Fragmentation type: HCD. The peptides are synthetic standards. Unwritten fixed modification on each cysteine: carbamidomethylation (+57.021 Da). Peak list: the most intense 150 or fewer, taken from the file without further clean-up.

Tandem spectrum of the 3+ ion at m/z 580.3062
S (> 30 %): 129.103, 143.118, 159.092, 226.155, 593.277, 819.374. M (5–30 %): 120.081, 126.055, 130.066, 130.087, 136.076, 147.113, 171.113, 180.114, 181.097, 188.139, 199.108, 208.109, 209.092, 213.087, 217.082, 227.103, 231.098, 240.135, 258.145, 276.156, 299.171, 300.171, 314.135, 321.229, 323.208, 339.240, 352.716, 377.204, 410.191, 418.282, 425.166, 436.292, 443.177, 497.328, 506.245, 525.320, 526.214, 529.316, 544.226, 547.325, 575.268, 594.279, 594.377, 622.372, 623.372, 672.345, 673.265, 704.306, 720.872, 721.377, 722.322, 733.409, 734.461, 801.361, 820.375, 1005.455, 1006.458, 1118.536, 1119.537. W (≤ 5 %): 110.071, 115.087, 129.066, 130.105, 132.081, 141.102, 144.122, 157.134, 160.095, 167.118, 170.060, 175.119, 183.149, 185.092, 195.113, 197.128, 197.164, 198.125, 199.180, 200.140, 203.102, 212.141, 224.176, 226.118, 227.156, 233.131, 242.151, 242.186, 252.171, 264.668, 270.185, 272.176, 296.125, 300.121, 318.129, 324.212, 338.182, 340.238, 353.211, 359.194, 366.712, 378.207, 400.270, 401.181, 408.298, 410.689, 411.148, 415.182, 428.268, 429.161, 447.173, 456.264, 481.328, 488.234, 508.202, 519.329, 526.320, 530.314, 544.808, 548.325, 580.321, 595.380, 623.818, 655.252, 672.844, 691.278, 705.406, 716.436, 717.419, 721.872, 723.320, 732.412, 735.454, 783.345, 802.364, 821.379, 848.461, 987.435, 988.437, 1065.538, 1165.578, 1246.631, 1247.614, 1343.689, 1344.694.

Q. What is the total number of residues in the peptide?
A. 15 residues.

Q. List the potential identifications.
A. GLQPPKLWPESETEK (prob. 99%)

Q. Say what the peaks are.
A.
m/z 129.103: y1-H2O
m/z 130.066: y2-NH3 2+
m/z 130.087: y1-NH3
m/z 130.105: y1-H2O isotope
m/z 143.118: a2
m/z 144.122: a2 isotope
m/z 147.113: y1
m/z 159.092: imm. W
m/z 160.095: imm. W isotope
m/z 167.118: int. PP-CO
m/z 171.113: b2
m/z 195.113: int. PP
m/z 198.125: int. QP-CO
m/z 199.108: int. PE-CO
m/z 203.102: int. ET-CO
m/z 209.092: int. PE-H2O
m/z 213.087: int. ET-H2O
m/z 217.082: int. ES
m/z 226.118: int. QP
m/z 226.155: int. PK
m/z 227.103: int. PE
m/z 227.156: int. PK isotope
m/z 231.098: int. ET
m/z 242.151: int. LQ
m/z 242.186: int. KL
m/z 258.145: y2-H2O
m/z 272.176: int. LW-CO
m/z 276.156: y2
m/z 296.125: int. PES-H2O
m/z 299.171: b3
m/z 300.121: int. SET-H2O
m/z 300.171: int. LW
m/z 314.135: int. PES
m/z 318.129: int. SET
m/z 323.208: int. PPK
m/z 324.212: int. PPK isotope
m/z 339.240: int. PKL
m/z 359.194: y3-H2O
m/z 377.204: y3
m/z 378.207: y3 isotope
m/z 401.181: y7-H2O 2+
m/z 410.191: y7 2+
m/z 410.689: y7 2+ isotope
m/z 428.268: int. KLW
m/z 436.292: int. PPKL
m/z 443.177: int. PESE
m/z 447.173: int. ESET
m/z 488.234: y4-H2O
m/z 506.245: y4
m/z 525.320: int. PKLW
m/z 526.320: int. PKLW isotope
m/z 544.226: int. PESET
m/z 575.268: y5-H2O
m/z 593.277: y5
m/z 594.279: y5 isotope
m/z 622.372: int. PPKLW
m/z 623.372: int. PPKLW isotope
m/z 623.818: y10 2+
m/z 672.345: y11 2+
m/z 672.844: y11 2+ isotope
m/z 673.265: int. PESETE
m/z 704.306: y6-H2O
m/z 720.872: y12 2+
m/z 721.377: y12 2+ isotope
m/z 722.322: y6
m/z 723.320: y6 isotope
m/z 734.461: b7
m/z 801.361: y7-H2O
m/z 802.364: y7-H2O isotope
m/z 819.374: y7
m/z 820.375: y7 isotope
m/z 821.379: y7 2nd isotope
m/z 987.435: y8-H2O
m/z 988.437: y8-H2O isotope
m/z 1005.455: y8
m/z 1006.458: y8 isotope
m/z 1118.536: y9
m/z 1119.537: y9 isotope
m/z 1246.631: y10
m/z 1343.689: y11
m/z 1344.694: y11 isotope

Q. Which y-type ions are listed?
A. y1, y2, y3, y4, y5, y6, y7, y8, y9, y10, y11 and y12.

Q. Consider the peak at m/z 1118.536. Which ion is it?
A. mz=1118.536; ion=y9; description=the last 9 residues (LWPESETEK), charge 1+

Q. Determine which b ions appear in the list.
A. b2, b3 and b7.